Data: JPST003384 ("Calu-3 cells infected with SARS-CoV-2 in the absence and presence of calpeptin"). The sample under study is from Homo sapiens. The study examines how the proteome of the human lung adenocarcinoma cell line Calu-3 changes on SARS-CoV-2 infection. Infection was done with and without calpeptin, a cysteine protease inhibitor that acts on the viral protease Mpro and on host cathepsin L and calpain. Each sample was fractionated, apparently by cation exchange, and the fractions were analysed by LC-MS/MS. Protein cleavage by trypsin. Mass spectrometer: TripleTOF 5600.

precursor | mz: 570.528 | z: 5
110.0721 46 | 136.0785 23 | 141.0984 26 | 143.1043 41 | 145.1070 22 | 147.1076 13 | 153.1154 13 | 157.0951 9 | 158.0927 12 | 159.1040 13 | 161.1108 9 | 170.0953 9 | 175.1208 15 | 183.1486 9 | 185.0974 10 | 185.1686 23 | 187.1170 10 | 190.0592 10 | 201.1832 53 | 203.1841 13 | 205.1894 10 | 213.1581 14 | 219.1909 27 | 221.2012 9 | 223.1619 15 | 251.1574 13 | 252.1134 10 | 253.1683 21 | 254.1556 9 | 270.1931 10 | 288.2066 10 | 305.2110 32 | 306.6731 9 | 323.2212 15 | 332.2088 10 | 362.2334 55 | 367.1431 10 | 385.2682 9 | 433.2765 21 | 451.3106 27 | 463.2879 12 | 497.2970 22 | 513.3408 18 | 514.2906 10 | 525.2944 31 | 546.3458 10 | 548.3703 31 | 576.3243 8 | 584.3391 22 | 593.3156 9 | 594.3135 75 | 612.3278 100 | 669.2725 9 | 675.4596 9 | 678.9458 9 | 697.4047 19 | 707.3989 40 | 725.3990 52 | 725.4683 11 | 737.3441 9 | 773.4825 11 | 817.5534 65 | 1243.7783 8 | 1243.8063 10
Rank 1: [iTRAQ8plex]-GYSLVSGGTDNHLVLVDLRPK[iTRAQ8plex] (0.90)
Mods: an iTRAQ 8-plex tag on the N-terminus and an iTRAQ 8-plex tag on K21 | Monoisotopic mass: 2847.6068 Da | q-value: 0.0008 | Protein match: Serine hydroxymethyltransferase, mitochondrial (SHMT2, P34897) | Organism: Homo sapiens | Residues the ladder does not order: L4-H12, V14-D17, L18-R19, P20-K21
Peak identities: 110.07 = Imm-H; 213.16 = int. LV; 270.19 = int. LR; 305.21 = tag ion; 362.23 = b1; 497.30 = a2; 525.29 = b2; 548.37 = y2; 584.34 = a3; 594.31 = b3-H2O; 612.33 = b3; 678.95 = y9^2; 707.40 = b4-H2O; 817.55 = y4; 1243.81 = y8